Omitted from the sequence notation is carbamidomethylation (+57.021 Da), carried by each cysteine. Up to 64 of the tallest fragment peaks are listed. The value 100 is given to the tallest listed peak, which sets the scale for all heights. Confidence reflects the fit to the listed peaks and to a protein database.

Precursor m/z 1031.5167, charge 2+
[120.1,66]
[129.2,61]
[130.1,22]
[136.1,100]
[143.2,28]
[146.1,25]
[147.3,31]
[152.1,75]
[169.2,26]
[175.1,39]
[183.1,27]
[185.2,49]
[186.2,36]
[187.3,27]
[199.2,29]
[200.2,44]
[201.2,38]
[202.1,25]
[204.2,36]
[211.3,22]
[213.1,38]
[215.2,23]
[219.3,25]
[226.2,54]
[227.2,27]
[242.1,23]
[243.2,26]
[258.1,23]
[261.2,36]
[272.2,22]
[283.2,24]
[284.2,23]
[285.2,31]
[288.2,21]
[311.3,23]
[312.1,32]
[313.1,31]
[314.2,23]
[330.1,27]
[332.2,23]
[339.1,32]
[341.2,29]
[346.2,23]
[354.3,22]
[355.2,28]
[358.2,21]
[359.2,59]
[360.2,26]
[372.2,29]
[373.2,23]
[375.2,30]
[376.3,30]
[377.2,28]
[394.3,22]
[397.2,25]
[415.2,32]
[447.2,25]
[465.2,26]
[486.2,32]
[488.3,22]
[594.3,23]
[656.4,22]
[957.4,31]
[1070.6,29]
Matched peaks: 147.3 y1 | 204.2 y2 | 394.3 y3 | 465.2 y4 | 143.2 b2 | 200.2 b3 | 957.4 b9 | 1070.6 b10 | 129.2 y1-H2O | 447.2 y4-H2O | 372.2 a5 | 136.1 imm(Y)
Best hit: AAGLSQYEHLIDDAIAW[Trp->Kynurenin]GK (confidence 0.85); alternatively other (confidence 0.15)
Error: +1.0 ppm
Share of listed intensity explained: 23%
Backbone bonds with an ion: 8 of 18
Protein: Transaldolase A (talA, P0A869)
Residues: 41-59
Species: Escherichia coli

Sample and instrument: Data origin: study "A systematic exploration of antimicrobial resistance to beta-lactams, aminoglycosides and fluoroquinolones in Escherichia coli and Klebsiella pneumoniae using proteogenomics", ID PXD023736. This sample is of Escherichia coli origin. Sample details: material: cell pellet; medium: Mueller-Hinton II broth; time: overnight culture. Proteins were proteolysed with trypsin. MS2 spectra: HCD, acquired on Orbitrap Fusion Lumos. The fragment scans are low resolution (about ±0.5 m/z).